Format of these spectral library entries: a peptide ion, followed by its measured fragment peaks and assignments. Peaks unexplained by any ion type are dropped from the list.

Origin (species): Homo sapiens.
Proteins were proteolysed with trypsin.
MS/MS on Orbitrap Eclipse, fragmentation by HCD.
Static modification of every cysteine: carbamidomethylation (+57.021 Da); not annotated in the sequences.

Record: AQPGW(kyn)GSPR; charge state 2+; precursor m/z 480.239
70.066 45 imm P
84.045 4 imm Q-NH3
172.109 12 a2
175.120 6 y1
183.077 33 b2-NH3
200.103 37 b2
371.685 11 y7-H2O 2+
380.691 54 y7 2+
416.226 19 y4
589.273 7 y5-NH3
606.301 10 y5
663.323 21 y6
760.375 100 y7
Confidence: 0.90